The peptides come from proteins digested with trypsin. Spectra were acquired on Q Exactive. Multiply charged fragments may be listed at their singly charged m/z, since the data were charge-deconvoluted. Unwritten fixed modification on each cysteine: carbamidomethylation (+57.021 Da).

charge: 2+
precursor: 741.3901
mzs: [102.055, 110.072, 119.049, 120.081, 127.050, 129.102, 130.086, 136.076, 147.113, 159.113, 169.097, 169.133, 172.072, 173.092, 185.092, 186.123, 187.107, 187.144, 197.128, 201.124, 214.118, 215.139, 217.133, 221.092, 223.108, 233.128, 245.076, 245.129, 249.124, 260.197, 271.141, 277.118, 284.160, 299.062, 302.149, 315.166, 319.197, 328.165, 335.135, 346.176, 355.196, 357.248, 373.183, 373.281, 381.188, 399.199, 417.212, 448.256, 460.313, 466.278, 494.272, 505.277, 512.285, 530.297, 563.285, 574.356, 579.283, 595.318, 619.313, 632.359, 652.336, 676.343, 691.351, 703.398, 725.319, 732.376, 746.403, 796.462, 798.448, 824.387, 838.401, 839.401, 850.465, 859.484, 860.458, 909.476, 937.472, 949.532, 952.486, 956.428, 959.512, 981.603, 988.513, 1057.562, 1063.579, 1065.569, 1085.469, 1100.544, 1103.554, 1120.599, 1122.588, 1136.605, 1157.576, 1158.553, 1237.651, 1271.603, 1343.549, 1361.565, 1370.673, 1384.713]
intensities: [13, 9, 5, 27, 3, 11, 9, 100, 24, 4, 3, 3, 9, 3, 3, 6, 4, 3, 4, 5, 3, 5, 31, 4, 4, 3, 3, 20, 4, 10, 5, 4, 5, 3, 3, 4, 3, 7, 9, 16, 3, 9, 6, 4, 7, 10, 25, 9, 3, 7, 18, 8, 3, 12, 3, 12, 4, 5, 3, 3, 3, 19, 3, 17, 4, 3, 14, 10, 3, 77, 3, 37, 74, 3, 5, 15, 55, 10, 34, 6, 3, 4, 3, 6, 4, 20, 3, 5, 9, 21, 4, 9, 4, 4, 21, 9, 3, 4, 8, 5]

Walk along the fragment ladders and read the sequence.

The neutral mass of the precursor (m/z 741.3901, 2+) is 1480.766 Da.

y ladder, read from the C-terminal end, beginning with water plus a proton (19.018):
y1 147.113: +128.095 = K
y? 448.256: +301.143 = a stretch of undetermined residues
y? 505.277: +57.021 = G
y? 619.313: +114.036 = N
y? 676.343: +57.030 = G
y? 839.401: +163.058 = Y
y? 952.486: +113.085 = L/I
y? 1065.569: +113.083 = L/I
y? 1136.605: +71.036 = A
y? 1237.651: +101.046 = T
y? 1384.713: +147.062 = F
The last y ion falls 97.06 short of MH+, which corresponds to P

The b ladder begins at 1.007 (a proton) and is read from the N-terminus:
b2 245.129: +244.122 = a gap that may be F + P, or L/I + M (this step gives no order)
b3 346.176: +101.047 = T
b4 417.212: +71.036 = A
b5 530.297: +113.085 = L/I

So far the sequence reads PFTALLYGNG[301.143 Da]K, with masses in place of the unread parts. Mass does not tell L from I, so L stands for either.

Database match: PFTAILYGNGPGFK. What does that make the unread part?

PGF weighs 301.143, for the gap of 301.143.
Total: 1480.771 Da calculated, 1480.766 Da from the precursor.

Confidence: confident, 99%
What each peak is:
120.081 → Imm-F
129.102 → y1-H2O
130.086 → y1-NH3
136.076 → Imm-Y
147.113 → y1
172.072 → internal GN
173.092 → internal TA
217.133 → a2
221.092 → internal YG
245.129 → b2
249.124 → internal FT
302.149 → internal PGF
328.165 → b3-H2O
335.135 → internal YGN
346.176 → b3
399.199 → b4-H2O
417.212 → b4
448.256 → y4
505.277 → y5
512.285 → b5-H2O
530.297 → b5
619.313 → y6
676.343 → y7
839.401 → y8
952.486 → y9
1065.569 → y10
1136.605 → y11
1237.651 → y12
1384.713 → y13